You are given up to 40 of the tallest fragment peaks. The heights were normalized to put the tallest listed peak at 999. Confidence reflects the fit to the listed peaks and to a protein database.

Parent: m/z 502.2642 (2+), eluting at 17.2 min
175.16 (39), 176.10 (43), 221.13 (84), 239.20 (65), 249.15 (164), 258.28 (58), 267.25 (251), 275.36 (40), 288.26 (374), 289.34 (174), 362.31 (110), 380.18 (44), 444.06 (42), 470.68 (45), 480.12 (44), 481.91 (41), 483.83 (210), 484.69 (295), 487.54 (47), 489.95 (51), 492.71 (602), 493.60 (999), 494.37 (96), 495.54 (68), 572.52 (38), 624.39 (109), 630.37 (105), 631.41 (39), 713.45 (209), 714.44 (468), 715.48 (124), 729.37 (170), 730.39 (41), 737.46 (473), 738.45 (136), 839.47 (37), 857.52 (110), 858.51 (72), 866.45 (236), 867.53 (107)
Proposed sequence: HELSYVQK (prob. 99%)
Formula: C45H70N12O14; Theoretical neutral mass: 1002.5134 Da; Bonds covered: 6 of 7; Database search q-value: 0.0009; Precursor neutral mass: 1002.514 Da
Explained peaks: a2+ (239.20), b2-H2O+ (249.15), y2-NH3+ (258.28), b2+ (267.25), y2+ (275.36), b3-H2O+ (362.31), b3+ (380.18), precursor-H2O++ (493.60), y5+ (624.39), b5+ (630.37), b5+ isotope (631.41), b6+ (729.37), b6+ isotope (730.39), y6+ (737.46), y6+ isotope (738.45), b7-H2O+ (839.47), b7+ (857.52), b7+ isotope (858.51), y7+ (866.45), y7+ isotope (867.53)

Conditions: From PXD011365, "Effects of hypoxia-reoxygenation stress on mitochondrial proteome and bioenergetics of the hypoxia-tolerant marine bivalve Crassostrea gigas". The sample is from Magallana gigas. Sample conditions: material: gill mitochondria. The sample was digested using trypsin. The fragments were produced by CID. Fragments were measured at unit resolution, so match them within 0.5 m/z.